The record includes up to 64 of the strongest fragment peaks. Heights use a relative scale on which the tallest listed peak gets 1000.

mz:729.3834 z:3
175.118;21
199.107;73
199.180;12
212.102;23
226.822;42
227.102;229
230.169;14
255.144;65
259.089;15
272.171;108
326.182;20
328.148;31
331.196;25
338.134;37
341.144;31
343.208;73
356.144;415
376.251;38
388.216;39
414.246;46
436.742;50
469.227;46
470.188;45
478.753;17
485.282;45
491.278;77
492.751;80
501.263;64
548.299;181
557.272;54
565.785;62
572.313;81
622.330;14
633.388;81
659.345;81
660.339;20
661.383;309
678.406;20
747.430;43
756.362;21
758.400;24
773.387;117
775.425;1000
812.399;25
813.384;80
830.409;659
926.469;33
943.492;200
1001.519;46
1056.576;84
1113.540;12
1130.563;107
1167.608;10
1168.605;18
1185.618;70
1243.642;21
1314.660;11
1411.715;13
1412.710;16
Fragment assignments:
175.118: y_1+ +R
272.171: y_2+ +P
343.208: y_3+ +A
414.246: y_4+ +A
485.282: y_5+ +A
572.313: y_6+ +S
659.345: y_7+ +S
773.387: y_8+ +N
830.409: y_9+ +G
943.492: y_10+ +L
1056.576: y_11+ +L
1185.618: y_12+ +E
1314.660: y_13+ +E
1411.715: y_14+ +P
376.251: b_1+ +[TMTpro]-A
491.278: b_2+ +D
548.299: b_3+ +G
661.383: b_4+ +I
775.425: b_5+ +N
1001.519: b_7+ +PE
1130.563: b_8+ +E
1243.642: b_9+ +L
255.144: y_2-NH3+
326.182: y_3-NH3+
756.362: y_8-NH3+
812.399: y_9-H2O+
813.384: y_9-NH3+
926.469: y_10-NH3+
1167.608: y_12-H2O+
758.400: b_5-NH3+
1113.540: b_8-NH3+
633.388: a_4+
747.430: a_5+
199.107: internal PE-CO
212.102: internal NP
227.102: internal PE
259.089: internal EE
338.134: internal PEE-H2O
341.144: internal NPE
356.144: internal PEE
469.227: internal PEEL
470.188: internal NPEE
1412.710: y_14+ isotope
Proposed peptide: [TMTpro]-ADGINPEELLGNSSAAAPR [99%]
Chemical formula: C86[13C]7H153N25[15N]2O33
Theoretical neutral mass: 2185.1300 Da
Precursor error: -0.7 ppm
Bond coverage: 18 of 18
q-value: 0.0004

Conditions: The protease here was trypsin. The spectra were recorded on Orbitrap Fusion Lumos.